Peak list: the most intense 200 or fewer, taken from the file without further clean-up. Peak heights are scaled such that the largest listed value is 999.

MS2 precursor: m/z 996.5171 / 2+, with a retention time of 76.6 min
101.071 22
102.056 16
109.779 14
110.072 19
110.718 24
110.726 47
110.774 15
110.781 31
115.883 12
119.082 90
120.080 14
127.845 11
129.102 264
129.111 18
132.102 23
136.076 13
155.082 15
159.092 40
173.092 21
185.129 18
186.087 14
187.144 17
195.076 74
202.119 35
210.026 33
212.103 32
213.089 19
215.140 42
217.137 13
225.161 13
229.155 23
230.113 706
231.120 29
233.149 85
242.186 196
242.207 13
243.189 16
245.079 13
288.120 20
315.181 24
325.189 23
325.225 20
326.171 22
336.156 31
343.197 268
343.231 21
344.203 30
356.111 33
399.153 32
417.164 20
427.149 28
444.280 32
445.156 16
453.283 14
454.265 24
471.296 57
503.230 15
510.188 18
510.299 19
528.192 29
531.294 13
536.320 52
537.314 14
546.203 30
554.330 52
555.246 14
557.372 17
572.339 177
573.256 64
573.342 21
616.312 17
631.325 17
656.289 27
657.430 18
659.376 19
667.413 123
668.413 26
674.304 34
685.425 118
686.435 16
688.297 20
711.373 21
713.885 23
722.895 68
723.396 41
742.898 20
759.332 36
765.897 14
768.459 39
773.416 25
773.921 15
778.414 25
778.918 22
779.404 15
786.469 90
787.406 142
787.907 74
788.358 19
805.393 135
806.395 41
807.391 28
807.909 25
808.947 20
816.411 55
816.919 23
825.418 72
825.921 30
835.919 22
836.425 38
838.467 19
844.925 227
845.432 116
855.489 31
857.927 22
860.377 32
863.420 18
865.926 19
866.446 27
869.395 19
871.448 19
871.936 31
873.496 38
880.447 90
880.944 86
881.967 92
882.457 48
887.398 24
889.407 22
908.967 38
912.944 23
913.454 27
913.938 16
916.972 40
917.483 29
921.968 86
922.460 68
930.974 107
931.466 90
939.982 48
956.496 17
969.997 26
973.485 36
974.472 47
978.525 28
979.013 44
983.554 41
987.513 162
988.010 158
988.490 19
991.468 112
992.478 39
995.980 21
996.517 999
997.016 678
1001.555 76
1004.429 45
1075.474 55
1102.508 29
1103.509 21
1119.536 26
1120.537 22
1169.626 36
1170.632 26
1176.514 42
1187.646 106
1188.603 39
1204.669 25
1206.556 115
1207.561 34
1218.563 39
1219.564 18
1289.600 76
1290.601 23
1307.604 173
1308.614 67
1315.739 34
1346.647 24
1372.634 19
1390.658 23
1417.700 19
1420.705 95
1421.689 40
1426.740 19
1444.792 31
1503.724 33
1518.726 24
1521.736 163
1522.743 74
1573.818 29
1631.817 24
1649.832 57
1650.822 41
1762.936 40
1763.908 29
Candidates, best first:
1. TQLKTITSQWKEEDATL: very strong, 99%
Modifications: none
Precursor mass error: -0.7 ppm
Matched intensity: 73%
Bond coverage: 15 of 16
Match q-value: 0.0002
From protein: Methylmalonate-semialdehyde/malonate-semialdehyde dehydrogenase [acylating], mitochondrial (ALDH6A1, Q02252)
Protein positions: 507-523
Protein's organism: Homo sapiens
Neutral mass: 1991.020 Da
Order not fixed by the main ion series: T1-Q2
Ion assignments:
ion	m/z
immonium Q	101.071
immonium E	102.056
y1	132.102
int. AT-H2O	155.082
immonium W	159.092
int. AT	173.092
a2	202.119
b2-H2O	212.103
b2-NH3	213.089
y2-H2O	215.140
b2	230.113
y2	233.149
int. LK	242.186
int. LK iso1	243.189
int. DAT	288.120
int. WK	315.181
b3-H2O	325.189
int. LKT-H2O	325.225
b3-NH3	326.171
b3	343.197
int. LKT	343.231
b3 iso1	344.203
int. EDAT	417.164
int. KTIT	444.280
int. EEDA	445.156
b4-H2O	453.283
b4-NH3	454.265
b4	471.296
b5-H2O	554.330
b5	572.339
b5 iso1	573.342
a6	657.430
b6-H2O	667.413
b6-H2O iso1	668.413
b6	685.425
b6 iso1	686.435
b12-H2O^2+	713.885
b12^2+	722.895
b12^2+ iso1	723.396
b7-H2O	768.459
b13-H2O^2+	778.414
b13-H2O^2+ iso1	778.918
b7	786.469
b13^2+	787.406
b13^2+ iso1	787.907
y7-NH3	788.358
y7	805.393
y7 iso1	806.395
y14-H2O^2+	816.411
y14-H2O^2+ iso1	816.919
y14^2+	825.418
y14^2+ iso1	825.921
b14-H2O^2+	835.919
b14-NH3^2+	836.425
b14^2+	844.925
b14^2+ iso1	845.432
b8-H2O	855.489
b15-H2O^2+	871.448
b15-NH3^2+	871.936
b8	873.496
b15^2+	880.447
b15^2+ iso1	880.944
y15^2+	881.967
b16-H2O^2+	921.968
b16^2+	930.974
b9-H2O	983.554
parent-H2O^2+	987.513
parent-H2O^2+ iso1	988.010
y8	991.468
y8 iso1	992.478
parent^2+	996.517
parent^2+ iso1	997.016
b9	1001.555
y9-NH3	1102.508
y9-NH3 iso1	1103.509
y9	1119.536
y9 iso1	1120.537
b10-H2O	1169.626
b10-H2O iso1	1170.632
b10	1187.646
y10	1206.556
y10 iso1	1207.561
y11-H2O	1289.600
y11-H2O iso1	1290.601
y11	1307.604
y11 iso1	1308.614
b11	1315.739
y12	1420.705
b12-H2O	1426.740
b12	1444.792
y13-H2O	1503.724
y13	1521.736
y13 iso1	1522.743
b13	1573.818
y14-H2O	1631.817
y14	1649.832
y14 iso1	1650.822
y15	1762.936

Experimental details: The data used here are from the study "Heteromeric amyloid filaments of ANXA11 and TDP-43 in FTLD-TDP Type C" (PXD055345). Organism of origin: Homo sapiens. Sample conditions: material: prefrontal cortex, sarkosyl-insoluble filament extract; clinical group: FTLD-TDP type C; extract: sarkosyl-insoluble, chymotrypsin digest; fraction: 2. The proteins had been digested by chymotrypsin. The instrument in this experiment was Q Exactive Plus; ions were fragmented by HCD.